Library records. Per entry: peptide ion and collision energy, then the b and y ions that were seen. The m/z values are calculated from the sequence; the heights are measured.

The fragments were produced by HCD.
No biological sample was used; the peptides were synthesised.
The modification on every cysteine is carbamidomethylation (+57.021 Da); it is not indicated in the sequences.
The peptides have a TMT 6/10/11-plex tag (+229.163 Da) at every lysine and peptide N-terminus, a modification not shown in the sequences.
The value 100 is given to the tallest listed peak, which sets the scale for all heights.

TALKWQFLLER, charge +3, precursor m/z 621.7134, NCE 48
175.119	100	y1
304.162	9	y2
331.218	31	b1
402.255	37	b2
417.246	8	y3
436.802	58	b4(2+)
515.339	25	b3
529.842	23	b5(2+)
593.871	45	b6(2+)
667.405	10	b7(2+)
674.901	1	y8(2+)
677.398	9	y5
723.947	2	b8(2+)
766.961	2	y10(2+)
805.457	6	y6
872.597	2	b4
991.536	10	y7

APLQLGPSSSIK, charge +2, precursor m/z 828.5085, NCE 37
301.207	100	b1
376.276	60	y1
398.260	12	b2
424.258	1	y6(2+)
452.769	2	y7(2+)
489.360	18	y2
509.311	5	y8(2+)
511.344	26	b3
576.392	21	y3
639.403	63	b4
663.424	17	y4
678.408	6	y11(2+)
750.456	8	y5
752.487	27	b5
809.508	19	b6
847.509	52	y6
904.530	97	y7
993.593	4	b8
1017.614	41	y8
1080.625	4	b9
1145.673	11	y9
1167.657	8	b10
1258.757	5	y10
1280.741	4	b11
1355.810	39	y11

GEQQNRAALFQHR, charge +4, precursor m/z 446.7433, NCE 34
156.593	7	y2(2+)
175.119	50	y1
234.134	1	y5(3+)
287.192	13	b1
294.156	7	y4(2+)
312.178	38	y2
350.698	1	y5(2+)
416.234	19	b2
440.236	47	y3
471.751	47	b6(2+)
507.270	42	b7(2+)
542.788	100	b8(2+)
544.293	11	b3
556.807	5	y9(2+)
587.305	33	y4
599.331	47	b9(2+)
620.837	5	y10(2+)
672.351	7	b4
672.865	7	b10(2+)
684.866	2	y11(2+)
700.389	5	y5
736.894	2	b11(2+)
771.426	3	y6
786.394	4	b5
842.463	2	y7
1013.533	3	b7
1084.570	4	b8

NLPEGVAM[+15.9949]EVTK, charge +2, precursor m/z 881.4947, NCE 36
344.213	92	b1
376.276	44	y1
457.297	100	b2
477.323	33	y2
554.350	4	b3
576.392	22	y3
653.350	6	y10(2+)
683.393	19	b4
705.434	15	y4
709.892	3	y11(2+)
740.414	15	b5
839.482	19	b6
852.470	4	y5
910.520	16	b7
923.507	6	y6
1079.597	5	y8
1186.598	3	b9
1285.666	2	b10
1305.692	19	y10
1418.776	2	y11

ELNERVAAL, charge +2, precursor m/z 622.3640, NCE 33
132.102	17	y1
203.139	36	y2
274.176	10	y3
359.213	71	b1
373.245	3	y4
436.245	100	b5(2+)
472.297	27	b2
485.780	24	b6(2+)
521.298	55	b7(2+)
529.346	51	y5
556.817	98	b8(2+)
586.340	38	b3
658.388	9	y6
715.382	39	b4
772.431	17	y7
885.515	38	y8

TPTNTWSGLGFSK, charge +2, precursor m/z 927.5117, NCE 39
331.218	100	b1
376.276	38	y1
463.308	36	y2
529.318	7	b3
610.376	15	y3
643.361	14	b4
667.398	44	y4
744.409	13	b5
762.406	2	y12(2+)
780.482	10	y5
837.503	27	y6
924.535	34	y7
930.488	7	b6
1017.520	5	b7
1074.542	6	b8
1110.615	13	y8
1187.626	4	b9
1211.662	6	y9
1244.647	3	b10
1325.705	3	y10
1391.716	2	b11
1426.753	2	y11
1478.748	1	b12
1523.806	11	y12

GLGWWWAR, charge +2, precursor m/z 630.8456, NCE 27
175.119	100	y1
246.156	12	y2
287.192	11	b1
400.276	21	b2
432.235	7	y3
457.297	12	b3
618.315	12	y4
643.377	47	b4
829.456	73	b5
861.415	16	y6
1015.535	28	b6
1086.572	38	b7

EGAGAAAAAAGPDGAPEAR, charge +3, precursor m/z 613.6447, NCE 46
175.119	37	y1
246.156	29	y2
359.213	7	b1
416.234	5	b2
472.251	22	y4
487.271	10	b3
543.289	7	y5
544.293	37	b4
600.310	54	y6
615.330	89	b5
686.367	100	b6
715.337	14	y7
757.404	45	b7
812.390	10	y8
828.441	17	b8
869.411	12	y9
899.478	5	b9
940.448	5	y10

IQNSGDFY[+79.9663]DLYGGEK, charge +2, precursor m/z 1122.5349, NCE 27
343.254	60	b1
376.276	89	y1
471.313	47	b2
505.318	11	y2
562.340	30	y3
585.356	30	b3
619.361	82	y4
672.388	22	b4
729.409	15	b5
782.425	34	y5
844.436	100	b6
895.509	80	y6
1010.536	20	y7
1234.534	11	b8
1349.561	54	b9
1400.634	52	y9
1462.645	14	b10
1572.682	12	y11
1625.709	22	b11
1659.714	15	y12
1773.757	10	y13

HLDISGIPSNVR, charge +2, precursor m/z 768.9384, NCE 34
175.119	26	y1
274.187	5	y2
367.229	68	b1
426.742	4	b6(2+)
480.313	26	b2
572.315	40	y5
595.340	100	b3
681.883	4	b11(2+)
685.399	5	y6
708.424	18	b4
742.421	19	y7
795.456	6	b5
829.453	32	y8
852.478	33	b6
942.537	88	y9
965.562	48	b7
1057.564	44	y10
1170.648	55	y11
1263.689	7	b10

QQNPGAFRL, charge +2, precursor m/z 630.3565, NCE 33
132.102	3	y1
288.203	9	y2
358.229	68	b1
435.271	6	y3
486.287	39	b2
506.309	3	y4
563.330	4	y5
564.809	77	b8(2+)
600.330	100	b3
660.383	44	y6
697.383	2	b4
754.405	15	b5
774.426	15	y7
825.442	34	b6
902.484	22	y8
972.510	10	b7

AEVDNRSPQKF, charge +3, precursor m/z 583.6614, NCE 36
301.207	5	b1
374.731	3	y4(2+)
430.250	12	b2
457.748	9	b6(2+)
496.298	2	y6(2+)
501.264	4	b7(2+)
523.344	8	y2
529.318	9	b3
553.319	100	y7(2+)
610.833	1	y8(2+)
613.820	1	b9(2+)
644.345	69	b4
651.403	5	y3
660.367	6	y9(2+)
724.888	6	y10(2+)
748.456	23	y4
758.388	4	b5
835.488	13	y5